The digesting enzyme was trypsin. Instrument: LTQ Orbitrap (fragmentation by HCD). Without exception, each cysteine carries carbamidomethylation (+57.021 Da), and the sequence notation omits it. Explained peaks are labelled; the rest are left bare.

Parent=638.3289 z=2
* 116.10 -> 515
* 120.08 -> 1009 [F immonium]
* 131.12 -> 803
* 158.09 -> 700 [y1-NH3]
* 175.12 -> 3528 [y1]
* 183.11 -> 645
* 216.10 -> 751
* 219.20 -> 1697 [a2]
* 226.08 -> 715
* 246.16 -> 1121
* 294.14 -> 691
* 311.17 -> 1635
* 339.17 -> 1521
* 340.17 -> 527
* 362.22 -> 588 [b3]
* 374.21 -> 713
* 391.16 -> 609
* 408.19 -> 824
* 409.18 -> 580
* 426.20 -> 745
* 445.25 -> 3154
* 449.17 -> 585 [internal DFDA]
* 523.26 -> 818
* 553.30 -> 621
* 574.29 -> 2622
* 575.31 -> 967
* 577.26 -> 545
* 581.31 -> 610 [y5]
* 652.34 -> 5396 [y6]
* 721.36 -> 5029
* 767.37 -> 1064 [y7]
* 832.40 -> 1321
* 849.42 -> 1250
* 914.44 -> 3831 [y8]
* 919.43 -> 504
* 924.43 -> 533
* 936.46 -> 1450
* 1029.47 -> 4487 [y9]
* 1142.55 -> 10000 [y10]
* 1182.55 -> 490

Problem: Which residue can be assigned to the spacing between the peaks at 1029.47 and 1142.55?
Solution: Gap 113.08: leucine or isoleucine (L/I), residue mass 113.08.

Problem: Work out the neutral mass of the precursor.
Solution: 1274.643 Da, from (m/z − 1.00728) × 2.

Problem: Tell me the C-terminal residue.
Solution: Arginine (R)

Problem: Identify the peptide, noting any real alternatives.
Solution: [+32.0564]-TIDFDAYSVGR
Confidence: 90%